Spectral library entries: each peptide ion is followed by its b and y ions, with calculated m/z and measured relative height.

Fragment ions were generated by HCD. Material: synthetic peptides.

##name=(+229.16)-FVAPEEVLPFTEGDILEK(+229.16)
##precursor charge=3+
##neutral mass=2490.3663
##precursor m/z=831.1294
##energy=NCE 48
"Ion m/z","abundance","label"
"376.28","34","y1"
"377.24","54","b1"
"476.31","70","b2"
"505.32","27","y2"
"547.34","100","b3"
"618.40","22","y3"
"644.40","2","b4"
"731.49","9","y4"
"773.44","29","b5"
"846.51","2","y5"
"902.48","45","b6"
"1001.55","9","b7"
"1032.58","2","y7"
"1114.63","2","b8"
"1133.63","1","y8"
//

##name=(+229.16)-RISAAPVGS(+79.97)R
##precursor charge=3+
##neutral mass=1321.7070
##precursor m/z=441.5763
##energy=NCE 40
"Ion m/z","abundance","label"
"175.12","55","y1"
"193.64","40","b1(2+)"
"250.18","2","b2(2+)"
"293.70","26","b3(2+)"
"329.22","38","b4(2+)"
"364.73","100","b5(2+)"
"386.27","10","b1"
"413.26","82","b6(2+)"
"462.80","33","b7(2+)"
"491.31","10","b8(2+)"
"586.39","8","b3"
"657.42","20","b4"
"728.46","30","b5"
//

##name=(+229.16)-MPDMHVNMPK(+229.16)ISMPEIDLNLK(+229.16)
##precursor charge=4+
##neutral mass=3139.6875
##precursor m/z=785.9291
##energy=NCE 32
"Ion m/z","abundance","label"
"302.21","1","y3(2+)"
"358.75","1","y4(2+)"
"361.21","26","b1"
"376.28","84","y1"
"421.20","91","b5(2+)"
"470.73","32","b6(2+)"
"489.36","54","y2"
"527.75","82","b7(2+)"
"547.29","7","b10(3+)"
"573.29","100","b3"
"584.98","10","b11(3+)"
"585.85","5","y8(2+)"
"593.27","20","b8(2+)"
"603.40","80","y3"
"613.99","14","b12(3+)"
"651.37","2","y9(2+)"
"657.67","11","b13(3+)"
"690.03","2","b14(3+)"
"704.33","91","b4"
"716.49","40","y4"
"733.04","15","b15(3+)"
"767.44","4","y16(3+)"
"770.73","3","b16(3+)"
"809.08","26","b17(3+)"
"813.13","2","y17(3+)"
"820.43","11","b10(2+)"
"831.51","50","y5"
"841.39","20","b5"
"846.77","2","b18(3+)"
"876.97","10","b11(2+)"
"920.49","20","b12(2+)"
"927.50","3","y20(3+)"
"930.06","2","y12(2+)"
"940.46","6","b6"
"944.60","16","y6"
"978.58","47","y13(2+)"
"986.01","22","b13(2+)"
"1044.10","8","y14(2+)"
"1054.50","6","b7"
"1073.64","7","y7"
"1099.06","12","b15(2+)"
"1101.13","30","y15(2+)"
"1150.66","9","y16(2+)"
"1170.69","28","y8"
"1185.54","7","b8"
"1213.11","11","b17(2+)"
"1301.73","4","y9"
"1388.77","6","y10"
"1501.85","2","y11"
//

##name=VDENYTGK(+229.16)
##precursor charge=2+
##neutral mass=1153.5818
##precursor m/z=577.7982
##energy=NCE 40
"Ion m/z","abundance","label"
"215.10","30","b2"
"344.15","6","b3"
"376.28","18","y1"
"433.30","90","y2"
"458.19","3","b4"
"534.34","100","y3"
"621.25","2","b5"
"697.41","22","y4"
"811.45","8","y5"
"940.49","2","y6"
"1055.52","1","y7"
//

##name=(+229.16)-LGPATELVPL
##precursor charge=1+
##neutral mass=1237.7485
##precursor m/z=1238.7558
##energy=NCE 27
"Ion m/z","abundance","label"
"343.25","3","b1"
"400.28","2","b2"
"568.37","3","b4"
"669.41","4","b5"
"798.46","10","b6"
"896.51","1","y9"
"911.54","29","b7"
"1010.61","100","b8"
//

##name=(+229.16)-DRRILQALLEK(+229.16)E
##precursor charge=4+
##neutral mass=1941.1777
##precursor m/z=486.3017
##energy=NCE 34
"Ion m/z","abundance","label"
"148.06","11","y1"
"337.88","23","b6(3+)"
"345.20","11","b1"
"361.56","53","b7(3+)"
"399.25","30","b8(3+)"
"436.95","10","b9(3+)"
"442.29","3","b5(2+)"
"479.96","11","b10(3+)"
"505.32","58","y2"
"506.32","47","b6(2+)"
"541.84","100","b7(2+)"
"598.38","79","b8(2+)"
"599.05","20","b11(3+)"
"634.36","54","y3"
"654.92","22","b9(2+)"
"719.44","5","b10(2+)"
"747.45","28","y4"
//

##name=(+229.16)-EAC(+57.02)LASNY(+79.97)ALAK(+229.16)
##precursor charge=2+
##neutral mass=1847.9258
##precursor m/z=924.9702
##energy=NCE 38
"Ion m/z","abundance","label"
"359.21","76","b1"
"376.28","100","y1"
"430.25","43","b2"
"447.31","72","y2"
"560.40","32","y3"
"590.28","77","b3"
"631.43","25","y4"
"703.36","48","b4"
"774.40","44","b5"
"861.43","14","b6"
"874.46","8","y5"
"975.48","15","b7"
"988.51","10","y6"
"1075.54","15","y7"
"1146.58","11","y8"
"1218.51","8","b8"
"1259.66","3","y9"
"1289.54","8","b9"
"1402.63","6","b10"
"1419.69","1","y10"
"1473.66","4","b11"
"1490.73","3","y11"
//

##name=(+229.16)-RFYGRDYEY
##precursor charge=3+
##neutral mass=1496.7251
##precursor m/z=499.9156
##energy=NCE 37
"Ion m/z","abundance","label"
"182.08","100","y1"
"193.64","44","b1(2+)"
"267.17","6","b2(2+)"
"386.27","6","b1"
"455.27","19","b5(2+)"
"512.78","25","b6(2+)"
"594.31","12","b7(2+)"
"658.83","12","b8(2+)"
"753.42","12","b4"
"802.34","38","y6"
"965.40","19","y7"
"1112.47","19","y8"
//

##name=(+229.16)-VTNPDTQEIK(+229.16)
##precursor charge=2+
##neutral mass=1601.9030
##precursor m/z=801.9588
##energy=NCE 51
"Ion m/z","abundance","label"
"329.24","100","b1"
"376.28","52","y1"
"430.29","45","b2"
"489.36","21","y2"
"544.33","34","b3"
"618.40","7","y3"
"641.38","4","b4"
"746.46","2","y4"
"756.41","16","b5"
"847.51","4","y5"
"857.46","3","b6"
"985.52","1","b7"
"1059.59","1","y7"
//

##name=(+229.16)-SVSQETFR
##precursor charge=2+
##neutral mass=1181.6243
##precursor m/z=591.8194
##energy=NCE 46
"Ion m/z","abundance","label"
"175.12","100","y1"
"317.20","62","b1"
"322.19","20","y2"
"416.27","56","b2"
"423.24","33","y3"
"503.30","59","b3"
"552.28","8","y4"
"631.36","51","b4"
"680.34","6","y5"
"760.40","41","b5"
"767.37","14","y6"
"861.45","6","b6"
"866.44","7","y7"
//